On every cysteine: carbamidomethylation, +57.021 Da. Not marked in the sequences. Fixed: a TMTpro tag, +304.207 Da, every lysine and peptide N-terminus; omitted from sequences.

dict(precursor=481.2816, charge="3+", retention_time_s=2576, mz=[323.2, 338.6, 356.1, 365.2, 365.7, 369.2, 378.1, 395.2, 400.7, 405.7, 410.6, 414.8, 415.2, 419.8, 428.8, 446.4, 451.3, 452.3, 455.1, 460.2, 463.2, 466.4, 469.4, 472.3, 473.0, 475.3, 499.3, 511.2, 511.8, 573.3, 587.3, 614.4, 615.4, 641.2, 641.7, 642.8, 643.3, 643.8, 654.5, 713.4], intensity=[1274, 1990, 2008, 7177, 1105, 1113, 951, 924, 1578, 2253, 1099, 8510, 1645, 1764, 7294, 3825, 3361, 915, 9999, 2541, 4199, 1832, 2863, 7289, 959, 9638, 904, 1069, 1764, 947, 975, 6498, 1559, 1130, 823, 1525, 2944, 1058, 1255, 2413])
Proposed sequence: VLDPVNEPVR
Conf.: 90%
Precursor error: -2.2 ppm | Backbone bonds with an ion: 4 of 9 | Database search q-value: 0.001 | Neutral mass: 1440.823 Da
Matched peaks: y5 = 614.4, y6 = 713.4, y8^2 = 463.2, b5^2 = 414.8, b6^2 = 472.3, y7^2 or b5-H2O^2 = 405.7, p-H2O^3 = 475.3, y5 iso1 = 615.4

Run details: Derived from Streptomyces formicae. Sample conditions: material: whole-cell biomass; medium: SFM agar; time: 5 days growth. The proteins underwent trypsin digestion. Peptides were fragmented with CID and the spectra were recorded on Orbitrap Eclipse. Fragments were measured at unit resolution, so match them within 0.5 m/z.